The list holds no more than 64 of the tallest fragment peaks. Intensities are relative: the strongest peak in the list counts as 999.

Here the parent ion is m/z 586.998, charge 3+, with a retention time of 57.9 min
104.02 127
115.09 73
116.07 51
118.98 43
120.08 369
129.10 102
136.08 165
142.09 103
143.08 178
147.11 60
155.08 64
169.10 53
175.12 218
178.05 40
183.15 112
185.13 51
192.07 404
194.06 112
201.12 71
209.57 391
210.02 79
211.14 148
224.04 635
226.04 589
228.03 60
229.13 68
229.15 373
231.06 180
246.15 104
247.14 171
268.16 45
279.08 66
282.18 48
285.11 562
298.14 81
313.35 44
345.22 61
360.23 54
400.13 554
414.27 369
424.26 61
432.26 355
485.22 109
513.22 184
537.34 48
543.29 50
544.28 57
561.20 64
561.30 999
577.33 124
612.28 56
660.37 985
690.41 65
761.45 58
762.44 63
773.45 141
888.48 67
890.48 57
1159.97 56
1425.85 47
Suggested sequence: AAAPLIQGFEALYPGIK
How sure: very high
Molecular formula: C84H131N19O22
Calculated mass: 1757.9716 Da
Backbone bonds with an ion: 10 of 16
Order not shown by the fragments: P4-L5, Q7-F9, P14-I16
What each peak is: {"147.11": "y1", "414.27": "y4", "577.33": "y5", "690.41": "y6", "761.45": "y7", "890.48": "y8", "773.45": "y14^2+", "143.08": "b2", "424.26": "b5", "537.34": "b6", "129.10": "y1-H2O", "115.09": "a2", "120.08": "Imm-F", "136.08": "Imm-Y"}

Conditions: Proteolysis was carried out with trypsin. Recorded on Q Exactive HF.